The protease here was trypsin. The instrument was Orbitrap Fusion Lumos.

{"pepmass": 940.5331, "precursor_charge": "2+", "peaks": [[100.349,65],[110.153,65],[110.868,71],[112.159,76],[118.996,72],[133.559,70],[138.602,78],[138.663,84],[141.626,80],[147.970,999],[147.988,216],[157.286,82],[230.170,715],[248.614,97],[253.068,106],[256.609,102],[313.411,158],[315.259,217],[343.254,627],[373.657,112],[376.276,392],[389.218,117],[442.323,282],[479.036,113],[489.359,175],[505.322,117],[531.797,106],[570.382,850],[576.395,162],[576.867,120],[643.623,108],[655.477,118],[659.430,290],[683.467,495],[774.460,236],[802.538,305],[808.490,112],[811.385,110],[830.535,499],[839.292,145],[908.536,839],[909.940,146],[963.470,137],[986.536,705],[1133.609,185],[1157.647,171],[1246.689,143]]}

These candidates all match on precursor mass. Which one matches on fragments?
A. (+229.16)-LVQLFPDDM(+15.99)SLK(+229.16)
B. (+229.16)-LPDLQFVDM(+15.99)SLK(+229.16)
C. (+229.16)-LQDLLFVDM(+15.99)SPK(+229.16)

It is A, (+229.16)-LVQLFPDDM(+15.99)SLK(+229.16). For the b and y ions, the match counts are 9 for A, 5 for B and 2 for C.

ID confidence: 0.99
Assignments:
m/z 570.382: b3
m/z 908.536: precursor-CH4SO²⁺
m/z 230.170: whole tag
m/z 986.536: y7-CH4SO
m/z 343.254: b1
m/z 830.535: b5
m/z 683.467: b4
m/z 376.276: y1
m/z 802.538: a5
m/z 659.430: y4-CH4SO
m/z 442.323: b2
m/z 774.460: y5-CH4SO
m/z 315.259: a1
m/z 1133.609: y8-CH4SO
m/z 489.359: y2
m/z 1157.647: b8
m/z 576.395: y3
m/z 1246.689: y9-CH4SO
m/z 389.218: QLF internal